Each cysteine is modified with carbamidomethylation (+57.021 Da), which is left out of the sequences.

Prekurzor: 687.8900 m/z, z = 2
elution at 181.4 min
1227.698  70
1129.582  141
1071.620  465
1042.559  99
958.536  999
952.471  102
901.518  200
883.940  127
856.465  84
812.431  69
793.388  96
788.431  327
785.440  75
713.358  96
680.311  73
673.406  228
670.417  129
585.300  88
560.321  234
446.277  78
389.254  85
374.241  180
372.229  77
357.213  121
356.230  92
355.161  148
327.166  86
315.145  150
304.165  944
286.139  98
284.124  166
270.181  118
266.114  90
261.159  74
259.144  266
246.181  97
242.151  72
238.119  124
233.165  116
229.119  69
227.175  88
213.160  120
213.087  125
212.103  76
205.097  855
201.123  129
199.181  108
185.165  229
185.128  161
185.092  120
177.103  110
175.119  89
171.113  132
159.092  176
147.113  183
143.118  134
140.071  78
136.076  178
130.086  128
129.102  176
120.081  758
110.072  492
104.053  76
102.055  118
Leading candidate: FGVLGLDLWQVK
Probability: 99%
Modified residues: none
Monoisotopic mass: 1373.7707 Da
Mass error: -3.8 ppm
Share of listed intensity explained: 64%
Protein's organism: Homo sapiens
Fragment ions:
y1 147.11
y2 246.18
y3 374.24
y4 560.32
y5 673.41
y6 788.43
y7 901.52
y8 958.54
y9 1071.62
y11 1227.70
b2 205.10
b3 304.17
y1-H2O 129.10
y1-NH3 130.09
y3-H2O 356.23
y3-NH3 357.21
a2 177.10
LG-CO internal 143.12
LG internal 171.11
VL-CO internal 185.17
LD-CO internal 201.12
VL internal 213.16
LD internal 229.12
GVL internal 270.18
GLD internal 286.14
WQ internal 315.15
F immonium 120.08
W immonium 159.09

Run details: The sample is from Homo sapiens. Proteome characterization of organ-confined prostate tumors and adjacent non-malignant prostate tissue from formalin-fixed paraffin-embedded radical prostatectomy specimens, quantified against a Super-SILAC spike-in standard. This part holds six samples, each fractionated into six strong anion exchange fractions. The sample: material: prostate tissue, FFPE radical prostatectomy; method: Super-SILAC spike-in standard, Q Exactive; extract: whole cell protein extract, FASP digest, SAX fractionation. Fragmentation was done with HCD.